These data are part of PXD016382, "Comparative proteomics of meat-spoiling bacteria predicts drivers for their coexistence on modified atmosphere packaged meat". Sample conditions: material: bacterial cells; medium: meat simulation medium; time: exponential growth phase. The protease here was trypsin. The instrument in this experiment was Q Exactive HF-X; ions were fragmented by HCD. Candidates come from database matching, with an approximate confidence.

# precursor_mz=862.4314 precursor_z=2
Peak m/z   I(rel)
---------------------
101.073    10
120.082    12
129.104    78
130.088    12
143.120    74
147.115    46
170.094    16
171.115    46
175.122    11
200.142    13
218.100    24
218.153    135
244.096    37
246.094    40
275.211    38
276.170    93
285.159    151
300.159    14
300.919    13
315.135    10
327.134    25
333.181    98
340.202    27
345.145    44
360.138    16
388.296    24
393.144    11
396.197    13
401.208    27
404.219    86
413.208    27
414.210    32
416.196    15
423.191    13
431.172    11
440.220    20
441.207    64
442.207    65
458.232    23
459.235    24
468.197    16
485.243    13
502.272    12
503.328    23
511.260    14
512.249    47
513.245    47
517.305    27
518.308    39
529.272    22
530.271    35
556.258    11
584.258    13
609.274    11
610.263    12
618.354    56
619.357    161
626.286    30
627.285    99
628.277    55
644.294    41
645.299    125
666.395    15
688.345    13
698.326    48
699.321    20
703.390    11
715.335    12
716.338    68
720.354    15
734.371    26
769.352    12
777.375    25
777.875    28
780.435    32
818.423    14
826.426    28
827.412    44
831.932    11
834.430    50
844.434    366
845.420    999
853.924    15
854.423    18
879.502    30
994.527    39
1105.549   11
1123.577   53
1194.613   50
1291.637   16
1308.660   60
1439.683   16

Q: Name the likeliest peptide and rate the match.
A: GINMNAEDVNYDIKK, probability 0.99

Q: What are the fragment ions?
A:
147.115 y1
275.211 y2
388.296 y3
503.328 y4
666.395 y5
780.435 y6
879.502 y7
994.527 y8
1123.577 y9
1194.613 y10
1308.660 y11
720.354 y12++
777.375 y13++
171.115 b2
285.159 b3
416.196 b4
129.104 y1-H2O
130.088 y1-NH3
1291.637 y11-NH3
584.258 b6-NH3
143.120 a2
853.924 precursor-NH3++
777.875 y13++ isotope
854.423 precursor-NH3++ isotope

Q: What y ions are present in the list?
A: y1, y2, y3, y4, y5, y6, y7, y8, y9, y10, y11, y12 and y13.

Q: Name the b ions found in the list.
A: b2, b3 and b4.

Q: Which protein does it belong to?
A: Anaerobic ribonucleoside-triphosphate reductase (nrdD, A0ABS7V311, Leuconostoc gelidum), residues 334 to 348; it is shared, with other genes numbering 1.

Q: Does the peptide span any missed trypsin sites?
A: 1 in total, after K14.